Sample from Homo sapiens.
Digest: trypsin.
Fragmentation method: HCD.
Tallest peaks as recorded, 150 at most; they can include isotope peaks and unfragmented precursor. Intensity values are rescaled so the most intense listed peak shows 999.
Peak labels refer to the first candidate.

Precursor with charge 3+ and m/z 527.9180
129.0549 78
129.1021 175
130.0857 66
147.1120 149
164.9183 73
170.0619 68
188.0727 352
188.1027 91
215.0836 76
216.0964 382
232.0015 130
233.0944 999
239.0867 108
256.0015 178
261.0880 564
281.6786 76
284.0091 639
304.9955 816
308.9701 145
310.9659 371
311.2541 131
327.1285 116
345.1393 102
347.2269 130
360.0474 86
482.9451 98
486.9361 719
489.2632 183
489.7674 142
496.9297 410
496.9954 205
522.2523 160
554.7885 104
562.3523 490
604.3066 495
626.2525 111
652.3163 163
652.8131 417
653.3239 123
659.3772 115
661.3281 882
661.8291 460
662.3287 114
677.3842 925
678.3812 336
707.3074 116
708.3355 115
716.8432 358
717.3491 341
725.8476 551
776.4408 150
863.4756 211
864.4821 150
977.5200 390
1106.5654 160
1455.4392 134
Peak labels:
129.1021,y1-H2O
130.0857,y1-NH3
147.1120,y1
188.1027,internal NT-CO
216.0964,internal NT
233.0944,a2
261.0880,b2
281.6786,y5 2+
327.1285,internal ENT-H2O
345.1393,internal ENT
347.2269,y3
489.2632,y9 2+
489.7674,y9 2+ isotope
562.3523,y5
604.3066,y11 2+
652.3163,y12-H2O 2+
652.8131,y12-NH3 2+
661.3281,y12 2+
661.8291,y12 2+ isotope
662.3287,y12 2+ 2nd isotope
677.3842,y6
678.3812,y6 isotope
716.8432,y13-H2O 2+
717.3491,y13-H2O 2+ isotope
725.8476,y13 2+
776.4408,y7
863.4756,y8
864.4821,y8 isotope
977.5200,y9
1106.5654,y10
Candidates, best first: {"MENTENSVDSKSIK": "near certain, 99%"}
Calculated mass: 1580.7352 Da | Backbone bonds with an ion: 11 of 13 | Organism: Homo sapiens | Measured neutral mass: 1580.732 Da | Order taken from the database: S10-K11, S12-I13